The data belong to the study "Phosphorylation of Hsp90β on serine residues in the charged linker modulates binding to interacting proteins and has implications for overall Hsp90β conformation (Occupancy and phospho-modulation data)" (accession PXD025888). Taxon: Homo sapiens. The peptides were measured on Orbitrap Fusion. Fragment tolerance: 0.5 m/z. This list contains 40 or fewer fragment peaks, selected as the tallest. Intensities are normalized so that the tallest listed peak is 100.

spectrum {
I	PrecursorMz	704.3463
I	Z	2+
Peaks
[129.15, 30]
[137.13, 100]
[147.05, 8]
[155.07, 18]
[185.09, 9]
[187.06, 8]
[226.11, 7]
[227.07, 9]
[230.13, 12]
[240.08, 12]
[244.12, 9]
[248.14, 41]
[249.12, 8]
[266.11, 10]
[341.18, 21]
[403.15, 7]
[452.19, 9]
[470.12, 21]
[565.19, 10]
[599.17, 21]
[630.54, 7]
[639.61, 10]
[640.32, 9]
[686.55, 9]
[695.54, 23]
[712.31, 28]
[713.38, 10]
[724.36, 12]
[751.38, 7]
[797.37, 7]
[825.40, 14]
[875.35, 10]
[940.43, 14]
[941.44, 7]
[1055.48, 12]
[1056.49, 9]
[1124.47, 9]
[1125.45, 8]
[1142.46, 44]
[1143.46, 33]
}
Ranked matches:
* EK[Label:13C(6)15N(2)]SDDILEEGEK[Label:13C(6)15N(2)]: firm
Modifications: a heavy SILAC label on K2 and a heavy SILAC label on K12
Formula: C45[13C]12H94N10[15N]4O26
Calculated monoisotopic mass: 1406.6748 Da
Intensity explained: 69%
Cleavages seen: 10 of 11
Protein's organism: Homo sapiens
Precursor neutral mass: 1406.678 Da
Order not fixed by the main ion series: E1-K2
Fragment assignments: {"y(1)-H2O": 137.13, "y(10)": 1142.46, "b(2)-H2O": 248.14, "y(10) 13C": 1143.46, "y(6)": 712.31, "precursor-H2O++": 695.54, "y(3)": 341.18, "y(5)": 599.17, "y(4)": 470.12, "y(1)": 155.07, "y(8)": 940.43, "y(7)": 825.40, "y(9)": 1055.48, "b(5)-H2O": 565.19, "y(6) 13C": 713.38, "b(2)": 266.11, "b(10)": 1124.47, "y(9) 13C": 1056.49, "y(4)-H2O": 452.19, "y(8) 13C": 941.44}